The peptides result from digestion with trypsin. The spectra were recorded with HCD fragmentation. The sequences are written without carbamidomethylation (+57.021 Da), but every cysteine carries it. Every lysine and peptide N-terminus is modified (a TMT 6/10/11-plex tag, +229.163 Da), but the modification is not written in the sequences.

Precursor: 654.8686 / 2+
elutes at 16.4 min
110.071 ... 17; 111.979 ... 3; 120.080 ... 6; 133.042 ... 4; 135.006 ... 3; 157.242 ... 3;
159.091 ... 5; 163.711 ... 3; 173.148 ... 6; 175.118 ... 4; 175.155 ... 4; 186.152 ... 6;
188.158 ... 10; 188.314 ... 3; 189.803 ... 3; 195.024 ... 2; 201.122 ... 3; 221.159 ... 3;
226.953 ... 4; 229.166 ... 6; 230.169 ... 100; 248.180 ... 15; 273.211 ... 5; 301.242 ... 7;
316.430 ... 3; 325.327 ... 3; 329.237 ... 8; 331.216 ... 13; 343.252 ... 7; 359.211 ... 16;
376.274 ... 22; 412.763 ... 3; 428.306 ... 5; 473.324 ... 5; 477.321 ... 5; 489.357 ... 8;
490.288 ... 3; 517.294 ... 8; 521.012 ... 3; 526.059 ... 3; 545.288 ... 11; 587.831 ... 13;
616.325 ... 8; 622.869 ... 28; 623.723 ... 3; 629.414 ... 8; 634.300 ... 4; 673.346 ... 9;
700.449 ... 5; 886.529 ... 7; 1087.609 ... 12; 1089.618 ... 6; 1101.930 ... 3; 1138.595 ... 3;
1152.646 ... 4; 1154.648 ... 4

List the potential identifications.
EWAGM[Oxidation]LK (confidence 0.98)

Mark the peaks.
159.091 -> imm W; 230.169 -> whole tag; 331.216 -> a(1)+; 359.211 -> b(1)+; 376.274 -> y(1)+; 489.357 -> y(2)+; 517.294 -> a(2)+; 545.288 -> b(2)+; 616.325 -> b(3)+; 622.869 -> p-CH4SO++; 629.414 -> y(4)-CH4SO+; 673.346 -> b(4)+; 700.449 -> y(5)-CH4SO+; 886.529 -> y(6)-CH4SO+

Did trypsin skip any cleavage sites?
Zero missed sites.